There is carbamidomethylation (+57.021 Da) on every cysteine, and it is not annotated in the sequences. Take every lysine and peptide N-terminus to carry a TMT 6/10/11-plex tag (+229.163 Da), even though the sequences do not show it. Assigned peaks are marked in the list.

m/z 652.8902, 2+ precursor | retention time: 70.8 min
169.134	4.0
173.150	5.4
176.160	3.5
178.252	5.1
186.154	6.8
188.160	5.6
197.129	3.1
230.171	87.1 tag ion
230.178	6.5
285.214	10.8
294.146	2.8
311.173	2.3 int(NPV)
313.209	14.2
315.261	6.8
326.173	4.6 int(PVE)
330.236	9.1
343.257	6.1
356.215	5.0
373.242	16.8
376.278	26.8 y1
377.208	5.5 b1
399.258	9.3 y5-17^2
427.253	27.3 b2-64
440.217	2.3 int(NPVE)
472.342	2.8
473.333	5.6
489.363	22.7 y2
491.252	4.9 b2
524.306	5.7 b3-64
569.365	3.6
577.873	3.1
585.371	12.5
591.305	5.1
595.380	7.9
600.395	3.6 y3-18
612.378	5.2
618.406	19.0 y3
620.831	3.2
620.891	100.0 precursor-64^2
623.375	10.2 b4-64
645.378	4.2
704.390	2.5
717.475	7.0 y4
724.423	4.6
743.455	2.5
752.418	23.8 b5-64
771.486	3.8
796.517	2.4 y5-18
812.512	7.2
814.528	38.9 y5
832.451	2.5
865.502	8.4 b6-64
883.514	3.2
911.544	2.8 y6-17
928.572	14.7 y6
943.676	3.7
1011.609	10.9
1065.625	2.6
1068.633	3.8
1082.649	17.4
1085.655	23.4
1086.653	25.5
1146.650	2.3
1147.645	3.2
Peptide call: M(ox)NPVELK, 99%
Mods: oxidation on M1; Monoisotopic mass: 1303.7576 Da; Bonds covered: 6 of 6; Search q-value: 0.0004; Source protein: Glycine cleavage system H protein (gcvH, B8FT32); Taxon: Desulfitobacterium hafniense; Residues the ladder does not order: none

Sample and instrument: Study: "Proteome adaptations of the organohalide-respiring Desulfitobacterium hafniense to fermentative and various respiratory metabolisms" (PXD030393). The sample was taken from Desulfitobacterium hafniense DCB-2. Proteolytic enzyme: trypsin. Spectra were recorded on Orbitrap Fusion Lumos using HCD fragmentation.